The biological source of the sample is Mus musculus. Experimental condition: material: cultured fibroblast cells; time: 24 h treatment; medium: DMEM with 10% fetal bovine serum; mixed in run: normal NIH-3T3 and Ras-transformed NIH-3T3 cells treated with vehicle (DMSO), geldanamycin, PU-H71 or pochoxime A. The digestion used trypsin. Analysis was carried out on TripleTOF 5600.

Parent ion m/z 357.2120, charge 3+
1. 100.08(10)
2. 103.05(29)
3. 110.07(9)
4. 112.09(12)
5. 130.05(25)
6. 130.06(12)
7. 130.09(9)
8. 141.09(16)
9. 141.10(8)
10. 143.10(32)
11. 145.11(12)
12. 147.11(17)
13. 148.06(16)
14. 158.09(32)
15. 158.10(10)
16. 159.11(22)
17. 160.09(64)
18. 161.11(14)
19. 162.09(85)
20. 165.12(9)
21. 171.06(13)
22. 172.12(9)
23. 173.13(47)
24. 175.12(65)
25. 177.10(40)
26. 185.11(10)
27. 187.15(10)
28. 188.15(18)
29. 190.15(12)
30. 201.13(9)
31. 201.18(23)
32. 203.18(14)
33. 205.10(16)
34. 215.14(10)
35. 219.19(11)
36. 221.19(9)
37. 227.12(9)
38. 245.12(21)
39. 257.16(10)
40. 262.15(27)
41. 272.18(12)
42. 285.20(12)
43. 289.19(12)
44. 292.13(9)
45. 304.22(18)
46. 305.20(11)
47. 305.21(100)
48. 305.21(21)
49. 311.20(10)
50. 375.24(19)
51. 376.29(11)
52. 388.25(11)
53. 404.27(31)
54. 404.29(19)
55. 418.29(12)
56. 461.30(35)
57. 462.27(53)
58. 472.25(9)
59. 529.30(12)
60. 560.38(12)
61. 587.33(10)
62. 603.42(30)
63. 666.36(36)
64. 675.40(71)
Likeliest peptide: [iTRAQ8plex]-VGFSLSR [0.99]
Modifications: an iTRAQ 8-plex tag on the N-terminus; Chemical formula: C41[13C]7H80N13[15N]O13; Theoretical neutral mass: 1068.6234 Da; Precursor error: -8.7 ppm; Bonds covered: 6 of 6; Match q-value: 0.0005; Organism: Mus musculus
Peak labels:
112.09	immonium R-NH3
158.09	y1-NH3
175.12	y1
245.12	y2-NH3
262.15	y2
292.13	int(GFS)
305.21	whole tag
375.24	y3
376.29	a1
404.27	b1
461.30	b2
462.27	y4
666.36	y6